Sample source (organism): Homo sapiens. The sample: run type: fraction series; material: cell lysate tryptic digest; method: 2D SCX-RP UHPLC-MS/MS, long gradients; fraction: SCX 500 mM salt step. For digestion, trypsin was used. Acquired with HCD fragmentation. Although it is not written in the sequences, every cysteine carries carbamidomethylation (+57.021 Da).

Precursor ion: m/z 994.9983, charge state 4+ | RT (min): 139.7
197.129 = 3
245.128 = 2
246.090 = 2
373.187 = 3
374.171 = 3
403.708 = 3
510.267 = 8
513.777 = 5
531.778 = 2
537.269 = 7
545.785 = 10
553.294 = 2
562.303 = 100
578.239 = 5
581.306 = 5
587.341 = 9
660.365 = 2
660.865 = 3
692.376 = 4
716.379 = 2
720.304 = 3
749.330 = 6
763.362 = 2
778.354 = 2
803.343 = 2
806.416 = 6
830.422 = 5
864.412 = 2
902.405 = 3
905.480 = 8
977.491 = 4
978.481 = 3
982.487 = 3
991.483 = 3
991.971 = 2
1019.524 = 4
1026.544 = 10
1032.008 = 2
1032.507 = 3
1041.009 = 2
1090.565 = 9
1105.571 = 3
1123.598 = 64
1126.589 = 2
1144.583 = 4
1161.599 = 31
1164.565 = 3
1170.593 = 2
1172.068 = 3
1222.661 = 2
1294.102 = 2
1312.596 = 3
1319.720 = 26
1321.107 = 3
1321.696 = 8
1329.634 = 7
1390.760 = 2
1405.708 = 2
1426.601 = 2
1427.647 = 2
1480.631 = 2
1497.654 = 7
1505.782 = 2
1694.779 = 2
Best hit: PLHSSGINVNAAPFQSMQ[+0.9840]TVFNMNAPVPPVNEPETLK (prob. 0.40); PLHSSGINVNAAPFQ[+0.9840]SMQTVFNMNAPVPPVNEPETLK (prob. 0.40); PLHSSGINVNAAPFQSMQTVFNMN[+0.9840]APVPPVNEPETLK (prob. 0.10)
The site of the modification is ambiguous.
Species: Homo sapiens
Identified fragments under the best match:
PV internal	197.129
PF internal	245.128
NM internal	246.090
PFQ internal	373.187
b8^2	403.708
b10^2	510.267
y9^2	513.777
b11-NH3^2	537.269
b11^2	545.785
y10-H2O^2	553.294
y10^2	562.303
b12^2	581.306
y5	587.341
y12^2	660.365
y12^2 M+1	660.865
b7	692.376
y6	716.379
PFQSMQ[+0.9840] internal	720.304
b8	806.416
y7	830.422
b9	905.480
b19^2	991.483
b10	1019.524
y9	1026.544
b20-H2O^2	1032.008
b20-NH3^2	1032.507
b20^2	1041.009
b11	1090.565
y10	1123.598
b12-NH3	1144.583
b12	1161.599
y11	1222.661
b24^2	1294.102
y12	1319.720
b25-NH3^2	1321.107
b25^2	1329.634
y13	1390.760
b14	1405.708